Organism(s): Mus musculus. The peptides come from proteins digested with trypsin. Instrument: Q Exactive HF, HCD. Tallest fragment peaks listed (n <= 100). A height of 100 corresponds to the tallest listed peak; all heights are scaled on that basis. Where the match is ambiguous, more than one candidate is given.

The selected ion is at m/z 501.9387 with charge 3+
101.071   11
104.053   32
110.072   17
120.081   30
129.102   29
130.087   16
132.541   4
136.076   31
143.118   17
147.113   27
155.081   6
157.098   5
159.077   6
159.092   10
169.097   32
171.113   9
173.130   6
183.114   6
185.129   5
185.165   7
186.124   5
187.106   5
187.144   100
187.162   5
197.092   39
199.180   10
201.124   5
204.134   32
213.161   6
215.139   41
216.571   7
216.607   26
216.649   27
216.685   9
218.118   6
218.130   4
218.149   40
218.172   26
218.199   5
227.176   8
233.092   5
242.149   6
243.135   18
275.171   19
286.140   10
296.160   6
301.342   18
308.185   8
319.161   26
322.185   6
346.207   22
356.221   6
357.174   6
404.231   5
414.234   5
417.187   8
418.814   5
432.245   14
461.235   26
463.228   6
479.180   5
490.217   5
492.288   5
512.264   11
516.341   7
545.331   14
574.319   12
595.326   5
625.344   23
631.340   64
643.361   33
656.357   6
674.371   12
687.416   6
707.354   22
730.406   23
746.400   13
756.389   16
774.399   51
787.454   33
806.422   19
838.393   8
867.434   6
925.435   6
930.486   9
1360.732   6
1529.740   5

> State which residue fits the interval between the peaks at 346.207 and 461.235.
The spacing of 115.028 matches aspartate (D), whose residue mass is 115.027.

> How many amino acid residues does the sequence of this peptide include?
The peptide is 14 residues long.

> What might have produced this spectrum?
EMRILMVGLDAAGK
Conf.: secure, 99%

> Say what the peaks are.
631.340 = y7+ | 774.399 = b6+ | 643.361 = b5+ | 204.134 = y2+ | 104.053 = M immonium | 129.102 = y1-H2O+ | 147.113 = y1+ | 461.235 = y5+ | 730.406 = y8+ | 625.344 = b5-H2O+ | 346.207 = y4+ | 275.171 = y3+ | 130.087 = y1-NH3+ | 756.389 = b6-H2O+ | 746.400 = a6+ | 574.319 = y6+ | 512.264 = b4-H2O+ | 286.140 = internal GLD | 930.486 = b8+ | 417.187 = b3+ | 357.174 = internal GLDA | 322.185 = b5++ | 233.092 = a2+ | 186.124 = y2-H2O+ | 187.106 = y2-NH3+

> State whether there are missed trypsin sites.
1 missed: after R3.

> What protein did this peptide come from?
ADP-ribosylation factor 1 (Arf1, P84078), residues 17 to 30; the same sequence is also encoded elsewhere (other genes: 2).

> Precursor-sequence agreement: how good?
The theoretical m/z is 501.9389, which gives an error of -0.4 ppm.

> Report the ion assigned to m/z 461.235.
Ion: y5+. m/z: 461.235. Corresponds to the last 5 residues (DAAGK), charge 1+.